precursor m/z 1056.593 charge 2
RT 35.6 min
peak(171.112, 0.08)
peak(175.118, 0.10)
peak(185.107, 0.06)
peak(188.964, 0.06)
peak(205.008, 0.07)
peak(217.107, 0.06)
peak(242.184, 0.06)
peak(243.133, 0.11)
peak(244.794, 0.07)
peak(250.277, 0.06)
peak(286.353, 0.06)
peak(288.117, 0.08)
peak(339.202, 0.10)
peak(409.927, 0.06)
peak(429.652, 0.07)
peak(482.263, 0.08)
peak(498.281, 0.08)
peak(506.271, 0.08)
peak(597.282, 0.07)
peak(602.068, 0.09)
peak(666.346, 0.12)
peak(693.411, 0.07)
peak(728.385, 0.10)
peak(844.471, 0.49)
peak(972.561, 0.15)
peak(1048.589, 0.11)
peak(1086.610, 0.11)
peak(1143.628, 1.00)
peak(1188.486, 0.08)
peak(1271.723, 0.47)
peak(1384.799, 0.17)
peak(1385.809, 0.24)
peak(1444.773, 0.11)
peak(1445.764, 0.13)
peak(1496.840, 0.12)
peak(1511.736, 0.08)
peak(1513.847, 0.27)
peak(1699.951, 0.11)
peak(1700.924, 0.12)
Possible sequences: {"GIIESVELKGNKPQIIMSR": "near certain"}
PTMs: none | Molecular formula: C92H162N26O28S | Matched intensity: 67% | Bonds covered: 11 of 18 | Source protein: Transcription termination/antitermination protein NusA (nusA, A5FJF8) | Position in protein: 184-202 | Species: Flavobacterium johnsoniae | Residues the ladder does not order: G1-I2, I3-E4, S5-V6, P13-I15, I16-S18
Ions assigned:
| m/z | ion |
|---|---|
| 171.112 | b2 |
| 175.118 | y1 |
| 242.184 | int(LK) |
| 243.133 | int(IE) |
| 339.202 | int(PQI) |
| 482.263 | b5-H2O |
| 506.271 | y4 |
| 728.385 | b7 |
| 844.471 | y7 |
| 972.561 | y8 |
| 1086.610 | y9 |
| 1143.628 | y10 |
| 1271.723 | y11 |
| 1384.799 | y12 |
| 1385.809 | y12 iso1 |
| 1513.847 | y13 |
| 1699.951 | y15 |

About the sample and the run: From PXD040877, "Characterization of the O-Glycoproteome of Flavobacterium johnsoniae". The sample was sourced from Flavobacterium johnsoniae UW101. The sample: strain: UW101; extract: SDS-PAGE gel bands, trypsin digest. enzyme=trypsin. Instrument used: Orbitrap Fusion Lumos.